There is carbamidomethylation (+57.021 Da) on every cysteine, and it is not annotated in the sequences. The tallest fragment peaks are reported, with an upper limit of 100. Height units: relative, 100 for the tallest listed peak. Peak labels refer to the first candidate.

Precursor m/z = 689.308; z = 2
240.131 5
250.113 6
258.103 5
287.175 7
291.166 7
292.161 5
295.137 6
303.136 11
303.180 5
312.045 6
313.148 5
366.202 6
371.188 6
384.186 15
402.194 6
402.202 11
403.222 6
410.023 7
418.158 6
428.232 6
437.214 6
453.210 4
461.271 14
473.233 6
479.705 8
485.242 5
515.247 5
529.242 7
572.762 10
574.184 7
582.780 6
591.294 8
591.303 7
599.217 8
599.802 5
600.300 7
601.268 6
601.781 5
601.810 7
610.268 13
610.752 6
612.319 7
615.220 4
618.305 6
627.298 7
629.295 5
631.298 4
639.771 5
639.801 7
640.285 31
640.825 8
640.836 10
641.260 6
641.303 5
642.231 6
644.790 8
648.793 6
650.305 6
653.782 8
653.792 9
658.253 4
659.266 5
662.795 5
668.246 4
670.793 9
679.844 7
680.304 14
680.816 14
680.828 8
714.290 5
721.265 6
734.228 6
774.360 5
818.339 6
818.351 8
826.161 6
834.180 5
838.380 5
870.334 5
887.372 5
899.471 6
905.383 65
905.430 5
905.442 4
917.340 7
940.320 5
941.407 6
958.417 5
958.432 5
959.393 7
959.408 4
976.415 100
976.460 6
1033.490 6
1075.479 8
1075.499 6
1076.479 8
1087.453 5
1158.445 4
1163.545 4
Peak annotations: y3 at 291.17 | y5 at 461.27 | y7 at 818.34 | y8 at 905.38 | y9 at 976.42 | y10 at 1075.48 | y12^2+ at 610.27 | y13^2+ at 653.79 | b4 at 303.14 | b5 at 402.20 | b6 at 473.23 | b9 at 917.34 | b11 at 1087.45 | y8-18 at 887.37 | y9-18 at 958.42 | y9-17 at 959.39 | y9-18^2+ at 479.71 | y10-18^2+ at 529.24 | y11-18^2+ at 572.76 | y12-18^2+ at 601.27 | y13-18^2+ at 644.79 | b5-18 at 384.19 | parent-18^2+ at 680.30 | y10 isotope at 1076.48
Putative peptide: ASGSVASNY[Phospho]GISGK, probability 99%
Formula: C54H89N16O24P | Explained intensity: 42% | Bonds covered: 8 of 13 | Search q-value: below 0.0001 | From protein: Zinc finger homeobox protein 4 (ZFHX4, Q86UP3)

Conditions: The sample derives from Homo sapiens. Sample conditions: strain: HEK293T; material: cell lysate; extract: TiO2 phosphopeptide enrichment. Proteins were subjected to digestion with trypsin.